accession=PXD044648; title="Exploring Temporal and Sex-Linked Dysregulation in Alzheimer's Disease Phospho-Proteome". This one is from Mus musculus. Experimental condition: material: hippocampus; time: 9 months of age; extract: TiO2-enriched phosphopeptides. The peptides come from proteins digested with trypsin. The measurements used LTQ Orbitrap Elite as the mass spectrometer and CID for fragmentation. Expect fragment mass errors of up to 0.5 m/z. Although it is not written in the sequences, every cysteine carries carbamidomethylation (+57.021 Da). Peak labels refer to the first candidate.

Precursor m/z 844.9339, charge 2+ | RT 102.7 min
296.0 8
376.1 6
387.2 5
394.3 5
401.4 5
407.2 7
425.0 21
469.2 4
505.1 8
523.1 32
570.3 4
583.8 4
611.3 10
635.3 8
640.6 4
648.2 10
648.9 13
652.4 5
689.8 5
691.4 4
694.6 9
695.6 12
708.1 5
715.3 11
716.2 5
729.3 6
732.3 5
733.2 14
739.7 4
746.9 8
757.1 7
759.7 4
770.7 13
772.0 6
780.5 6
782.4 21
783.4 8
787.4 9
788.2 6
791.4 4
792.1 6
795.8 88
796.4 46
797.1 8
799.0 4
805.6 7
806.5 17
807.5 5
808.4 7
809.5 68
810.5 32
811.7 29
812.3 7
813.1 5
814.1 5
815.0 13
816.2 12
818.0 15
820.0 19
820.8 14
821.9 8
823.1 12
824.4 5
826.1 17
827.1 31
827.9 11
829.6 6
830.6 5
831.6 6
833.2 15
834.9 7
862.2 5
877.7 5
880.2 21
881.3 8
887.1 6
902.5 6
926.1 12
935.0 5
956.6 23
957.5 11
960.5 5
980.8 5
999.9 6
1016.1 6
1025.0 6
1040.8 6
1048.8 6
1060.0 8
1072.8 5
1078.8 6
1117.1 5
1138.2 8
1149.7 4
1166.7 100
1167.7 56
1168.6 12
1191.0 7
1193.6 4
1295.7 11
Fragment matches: {"b3-H3PO4": 296.0, "b3-H2O": 376.1, "y3": 401.4, "b4-H3PO4": 425.0, "b4-H2O": 505.1, "b4": 523.1, "y10++": 583.8, "y5": 611.3, "b6-H3PO4": 635.3, "y11++": 648.9, "b6-H2O": 715.3, "b6-H2O 13C": 716.2, "b6": 733.2, "b7-H3PO4": 782.4, "b7-H3PO4 13C": 783.4, "y7-H2O": 791.4, "prec-H3PO4++": 795.8, "y7": 809.5, "y7 13C": 810.5, "b7-H2O": 862.2, "b7": 880.2, "b7 13C": 881.3, "y8": 956.6, "y8 13C": 957.5, "y10-NH3": 1149.7, "y10": 1166.7, "y10 13C": 1167.7, "y11": 1295.7}
First choice: S[+79.9663]PEEPLFPTPLLLR
Confidence: 90%
Other contenders: -
Formula: C76H122N17O24P
Calculated mass: 1687.8586 Da
Precursor error: -3.2 ppm
Matched intensity: 49%
Bonds covered: 6 of 13
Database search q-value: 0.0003
Protein: [F-actin]-monooxygenase MICAL3 (Mical3, Q8CJ19)
Position in protein: 1187-1200
Taxon: Mus musculus
Order taken from the database: S1-E3, P5-L6, P8-T9, P10-L11, L12-R14